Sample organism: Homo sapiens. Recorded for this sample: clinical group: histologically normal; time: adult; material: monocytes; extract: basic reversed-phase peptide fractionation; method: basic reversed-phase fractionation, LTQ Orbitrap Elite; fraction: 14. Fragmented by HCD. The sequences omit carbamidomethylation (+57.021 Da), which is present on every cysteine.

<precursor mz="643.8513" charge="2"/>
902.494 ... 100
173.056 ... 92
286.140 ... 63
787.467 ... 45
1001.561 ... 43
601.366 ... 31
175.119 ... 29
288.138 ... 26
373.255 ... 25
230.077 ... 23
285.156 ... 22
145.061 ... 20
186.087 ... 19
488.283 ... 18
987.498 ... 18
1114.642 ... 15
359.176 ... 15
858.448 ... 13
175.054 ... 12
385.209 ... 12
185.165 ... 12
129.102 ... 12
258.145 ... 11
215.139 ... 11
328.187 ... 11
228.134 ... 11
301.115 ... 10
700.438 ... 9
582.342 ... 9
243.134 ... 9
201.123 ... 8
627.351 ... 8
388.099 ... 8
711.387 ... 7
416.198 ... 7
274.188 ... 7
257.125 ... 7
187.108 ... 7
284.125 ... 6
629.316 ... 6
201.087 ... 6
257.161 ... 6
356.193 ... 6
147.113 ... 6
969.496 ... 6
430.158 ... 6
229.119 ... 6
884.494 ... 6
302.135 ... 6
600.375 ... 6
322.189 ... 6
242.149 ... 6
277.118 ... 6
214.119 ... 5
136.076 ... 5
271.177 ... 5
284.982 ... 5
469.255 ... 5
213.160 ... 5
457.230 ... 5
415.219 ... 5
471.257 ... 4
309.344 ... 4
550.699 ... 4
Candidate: (carb)-ELVDSVLDVVR
Confidence: 99%
Competing matches: none found
Formula: C55H95N15O20 | Mass error: +0.2 ppm | Explained intensity: 63% | Backbone bonds with an ion: 10 of 10 | Observed mass: 1285.688 Da
Explained peaks: 145.061 (a1) | 173.056 (b1) | 175.119 (y1) | 185.165 (LV-CO internal) | 187.108 (SV internal) | 201.123 (LD-CO internal) | 213.160 (LV internal) | 229.119 (LD internal) | 257.161 (y2-NH3) | 258.145 (a2) | 274.188 (y2) | 284.125 (VDS-H2O internal) | 286.140 (b2) | 302.135 (VDS internal) | 328.187 (LVD internal) | 373.255 (y3) | 385.209 (b3) | 415.219 (LVDS internal) | 471.257 (y4-NH3) | 488.283 (y4) | 601.366 (y5) | 700.438 (y6) | 787.467 (y7) | 902.494 (y8) | 1001.561 (y9) | 1114.642 (y10)